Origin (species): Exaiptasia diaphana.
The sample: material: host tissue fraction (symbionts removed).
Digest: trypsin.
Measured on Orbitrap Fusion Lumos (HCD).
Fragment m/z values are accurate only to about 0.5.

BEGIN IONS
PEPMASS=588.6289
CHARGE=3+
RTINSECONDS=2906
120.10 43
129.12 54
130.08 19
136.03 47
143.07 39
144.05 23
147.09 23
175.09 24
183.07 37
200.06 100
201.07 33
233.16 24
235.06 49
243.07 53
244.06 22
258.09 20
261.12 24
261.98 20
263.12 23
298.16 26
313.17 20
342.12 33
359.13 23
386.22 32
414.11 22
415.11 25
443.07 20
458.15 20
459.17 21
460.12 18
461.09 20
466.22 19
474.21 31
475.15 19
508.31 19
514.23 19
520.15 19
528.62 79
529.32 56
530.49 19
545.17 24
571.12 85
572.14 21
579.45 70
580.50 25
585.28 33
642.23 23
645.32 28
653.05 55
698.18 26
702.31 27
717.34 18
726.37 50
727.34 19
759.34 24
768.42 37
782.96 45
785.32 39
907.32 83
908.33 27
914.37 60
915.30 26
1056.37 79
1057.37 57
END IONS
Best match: AQLFFTPDSDKQPNR, almost certain
Molecular formula: C78H118N22O25; Monoisotopic mass: 1762.8638 Da; Share of listed intensity explained: 32%; Backbone bonds with an ion: 10 of 14; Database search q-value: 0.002; Protein: Class II aldolase/adducin N-terminal domain-containing protein (A0A913WXE9); Measured neutral mass: 1762.865 Da; Order taken from the database: A1-Q2, P7-D8, S9-D10, P13-N14
Labelled peaks: 175.09 = y1; 386.22 = y3; 514.23 = y4; 642.23 = y5; 1056.37 = y9; 528.62 = y9^2; 579.45 = y10^2; 653.05 = y11^2; 726.37 = y12^2; 782.96 = y13^2; 200.06 = b2; 313.17 = b3; 461.09 = b8^2; 120.10 = F immonium; 1057.37 = y9 iso1